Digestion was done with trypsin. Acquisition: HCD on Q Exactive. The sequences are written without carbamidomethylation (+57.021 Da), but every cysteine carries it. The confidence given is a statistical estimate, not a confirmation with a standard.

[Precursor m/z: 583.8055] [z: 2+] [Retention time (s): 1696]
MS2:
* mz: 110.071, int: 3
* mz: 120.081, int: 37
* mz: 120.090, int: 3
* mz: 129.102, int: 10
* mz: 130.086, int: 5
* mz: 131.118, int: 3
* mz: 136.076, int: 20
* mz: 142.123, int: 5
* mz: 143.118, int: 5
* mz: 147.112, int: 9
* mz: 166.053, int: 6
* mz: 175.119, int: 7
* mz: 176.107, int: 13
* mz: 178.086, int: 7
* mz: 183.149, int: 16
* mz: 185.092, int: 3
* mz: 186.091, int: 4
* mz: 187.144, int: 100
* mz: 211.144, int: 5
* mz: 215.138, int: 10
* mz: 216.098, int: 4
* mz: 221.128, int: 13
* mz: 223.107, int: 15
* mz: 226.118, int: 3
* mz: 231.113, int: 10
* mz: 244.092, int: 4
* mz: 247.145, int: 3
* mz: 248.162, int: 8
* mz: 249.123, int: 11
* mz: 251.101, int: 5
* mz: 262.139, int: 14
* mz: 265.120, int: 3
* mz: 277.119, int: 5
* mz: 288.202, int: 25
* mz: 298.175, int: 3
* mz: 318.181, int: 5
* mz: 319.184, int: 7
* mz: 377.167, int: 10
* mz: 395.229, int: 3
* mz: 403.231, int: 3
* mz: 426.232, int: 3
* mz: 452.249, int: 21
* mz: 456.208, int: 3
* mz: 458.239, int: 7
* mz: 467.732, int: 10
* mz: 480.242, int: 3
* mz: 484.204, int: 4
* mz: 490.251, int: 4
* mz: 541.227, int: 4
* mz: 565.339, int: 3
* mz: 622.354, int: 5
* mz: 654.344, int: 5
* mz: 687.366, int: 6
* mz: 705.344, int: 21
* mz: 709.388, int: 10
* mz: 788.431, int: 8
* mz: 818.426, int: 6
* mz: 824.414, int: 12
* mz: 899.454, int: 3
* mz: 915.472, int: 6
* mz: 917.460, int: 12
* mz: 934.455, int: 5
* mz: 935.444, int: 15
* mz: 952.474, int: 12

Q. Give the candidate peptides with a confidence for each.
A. TIQDSGIGFTK (prob. 99%)

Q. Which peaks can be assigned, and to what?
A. 147.112 (y1), 248.162 (y2), 395.229 (y3), 452.249 (y4), 565.339 (y5), 622.354 (y6), 709.388 (y7), 824.414 (y8), 952.474 (y9), 215.138 (b2), 129.102 (y1-18), 130.086 (y1-17), 934.455 (y9-18), 935.444 (y9-17), 467.732 (y9-18^2), 187.144 (a2), 216.098 (int QD-28), 221.128 (int FT-28), 231.113 (int FT-18), 244.092 (int QD), 249.123 (int FT), 318.181 (int IGF), 120.081 (immonium F)